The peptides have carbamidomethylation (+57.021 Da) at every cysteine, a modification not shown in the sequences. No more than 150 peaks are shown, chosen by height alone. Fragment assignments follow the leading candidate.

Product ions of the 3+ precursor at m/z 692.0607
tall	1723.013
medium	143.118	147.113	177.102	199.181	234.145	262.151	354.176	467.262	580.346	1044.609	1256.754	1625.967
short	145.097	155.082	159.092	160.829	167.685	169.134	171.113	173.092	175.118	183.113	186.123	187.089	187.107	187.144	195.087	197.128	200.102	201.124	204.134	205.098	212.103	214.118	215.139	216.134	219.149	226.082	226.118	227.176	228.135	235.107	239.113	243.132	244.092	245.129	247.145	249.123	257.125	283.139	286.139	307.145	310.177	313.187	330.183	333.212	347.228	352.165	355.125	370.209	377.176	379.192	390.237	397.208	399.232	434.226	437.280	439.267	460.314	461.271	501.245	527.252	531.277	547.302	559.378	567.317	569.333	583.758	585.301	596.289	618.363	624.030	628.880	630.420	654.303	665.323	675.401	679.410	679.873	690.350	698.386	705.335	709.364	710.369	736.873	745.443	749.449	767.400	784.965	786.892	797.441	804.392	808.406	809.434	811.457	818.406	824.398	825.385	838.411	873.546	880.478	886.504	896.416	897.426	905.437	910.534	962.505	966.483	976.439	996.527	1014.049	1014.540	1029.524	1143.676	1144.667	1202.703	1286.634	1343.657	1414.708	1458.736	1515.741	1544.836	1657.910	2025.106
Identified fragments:
147.113	y1
234.145	y2
347.228	y3
460.314	y4
559.378	y5
630.420	y6
745.443	y7
873.546	y8
437.280	y8²⁺
1044.609	y10
1143.676	y11
1256.754	y12
628.880	y12²⁺
749.449	y14²⁺
784.965	y15²⁺
1625.967	y16
1723.013	y17
624.030	y18³⁺
205.098	b2
352.165	b3
705.335	b7
818.406	b8
216.134	y2-H2O
187.089	b2-H2O
177.102	a2
226.118	internal-PGA
257.125	internal-GAQ
286.139	internal-DAV
313.187	internal-AQI
354.176	internal-PGAQ
370.209	internal-GAQI
467.262	internal-PGAQI
580.346	internal-PGAQII
Likeliest peptide: GFFPGAQIIVGNKDAVLISK
Estimated confidence: 99%
Lower-ranked matches: none
Modifications: none | Molecular formula: C97H156N24O26 | Monoisotopic mass: 2073.1623 Da | Precursor mass error: -1.0 ppm | Bonds covered: 17 of 19 | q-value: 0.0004 | Observed mass: 2073.160 Da

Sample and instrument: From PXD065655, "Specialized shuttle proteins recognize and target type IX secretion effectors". Taxon: Flavobacterium johnsoniae. Experimental condition: strain: CJ1827 (streptomycin-resistant derivative of ATCC 17061); material: cell lysate; medium: Casitone Yeast Extract (CYE); extract: anti-GFP co-immunoprecipitation after DSSO cross-linking. Cleavage enzyme: trypsin. Instrument: Q Exactive Plus. Note that fragments of known charge are reported as if singly charged.